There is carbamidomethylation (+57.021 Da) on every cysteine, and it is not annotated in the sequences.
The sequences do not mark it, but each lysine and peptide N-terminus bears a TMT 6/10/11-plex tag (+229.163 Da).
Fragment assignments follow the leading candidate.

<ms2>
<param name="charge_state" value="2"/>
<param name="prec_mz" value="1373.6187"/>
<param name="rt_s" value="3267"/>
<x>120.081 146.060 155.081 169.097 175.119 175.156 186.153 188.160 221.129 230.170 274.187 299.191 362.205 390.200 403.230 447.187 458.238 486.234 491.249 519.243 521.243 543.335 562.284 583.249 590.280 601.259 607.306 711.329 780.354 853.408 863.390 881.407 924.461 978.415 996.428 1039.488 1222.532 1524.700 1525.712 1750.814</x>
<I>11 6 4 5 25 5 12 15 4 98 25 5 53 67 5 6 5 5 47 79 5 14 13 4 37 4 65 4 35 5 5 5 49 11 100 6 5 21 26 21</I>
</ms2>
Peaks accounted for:
ion	m/z
y1	175.119
y2	274.187
y3	403.230
y7	924.461
y8	1039.488
y15	1750.814
b1	390.200
b2	519.243
b3	590.280
b4	780.354
b5	881.407
b6	996.428
b8	1222.532
b5-H2O	863.390
b6-H2O	978.415
a1	362.205
a2	491.249
a3	562.284
a5	853.408
int PG	155.081
int PA	169.097
int PAYD	447.187
int PGPAY	486.234
int PGPAYD	601.259
Imm-F	120.081
whole tag	230.170
Best match: CEAW(kyn)TDPEPGPAYDLTFCEVR
ID confidence: highly likely
Alternatives: none close
Modified residues: oxidation to kynurenine on W4
Chemical formula: C117[13C]4H177N28[15N]O40S2
Calculated mass: 2745.2254 Da
Matched intensity: 79%
Bond coverage: 12 of 20
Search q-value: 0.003
Protein's organism: Mus musculus
Measured neutral mass: 2745.223 Da
Residues the ladder does not order: P7-E8, P9-Y13, L15-C18

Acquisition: Taxonomy: Mus musculus. Recorded for this sample: strain: C57BL/6 background; material: tibialis anterior muscle; health: mixed: healthy and Duchenne muscular dystrophy models; time: 16 weeks of age; multiplexed genotypes: wild type, mdx, mdx52 (3 mice each); fraction: IEF fraction 06. Proteins were digested with trypsin. Data were collected with HCD fragmentation on Q Exactive.